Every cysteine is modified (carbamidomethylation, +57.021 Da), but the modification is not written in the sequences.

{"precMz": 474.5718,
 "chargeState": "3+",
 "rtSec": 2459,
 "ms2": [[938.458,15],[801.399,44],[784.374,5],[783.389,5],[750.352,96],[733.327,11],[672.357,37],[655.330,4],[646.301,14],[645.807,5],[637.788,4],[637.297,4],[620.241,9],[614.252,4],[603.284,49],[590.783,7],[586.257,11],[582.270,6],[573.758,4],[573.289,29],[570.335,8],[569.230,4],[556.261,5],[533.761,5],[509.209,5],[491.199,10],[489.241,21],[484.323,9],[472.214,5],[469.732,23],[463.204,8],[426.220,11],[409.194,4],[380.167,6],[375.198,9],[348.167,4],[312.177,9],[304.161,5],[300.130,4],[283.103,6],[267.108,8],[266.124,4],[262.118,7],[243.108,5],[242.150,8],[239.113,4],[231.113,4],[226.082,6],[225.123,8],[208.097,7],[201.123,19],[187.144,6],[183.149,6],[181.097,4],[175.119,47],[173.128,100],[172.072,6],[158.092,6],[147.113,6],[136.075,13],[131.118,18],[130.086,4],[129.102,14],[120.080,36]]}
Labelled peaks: 120.08: F immonium, 158.09: y(1)-NH3+, 172.07: int(NG), 175.12: y(1)+, 225.12: b(2)-NH3+, 239.11: int(HE-CO), 242.15: b(2)+, 243.11: int(QN), 262.12: int(FN), 266.12: int(GAH), 267.11: int(HE), 300.13: int(QNG), 312.18: y(2)+, 380.17: int(NGAH), 409.19: y(3)-NH3+, 426.22: y(3)+, 469.73: y(7)++, 533.76: y(9)++, 556.26: y(4)-NH3+, 573.29: y(4)+, 582.27: y(10)-NH3++, 590.78: y(10)++, 645.81: y(11)-H2O++, 646.30: y(11)-NH3++, 655.33: y(5)-NH3+, 672.36: y(5)+, 733.33: b(7)-NH3+, 750.35: b(7)+, 783.39: y(6)-H2O+, 784.37: y(6)-NH3+, 801.40: y(6)+, 938.46: y(7)+
Proposed peptide: LQNGAHEVFNHR (99%)
Modifications: none
Chemical formula: C61H92N22O18
Calculated mass: 1420.6960 Da
Precursor error: -1.7 ppm
Backbone bonds with an ion: 9 of 11
Protein: Quinone oxidoreductase (CRYZ, Q08257)
Organism: Homo sapiens
Order taken from the database: L1-Q2, G4-A5

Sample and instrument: Sample: Homo sapiens. Peptide fragmentation: HCD.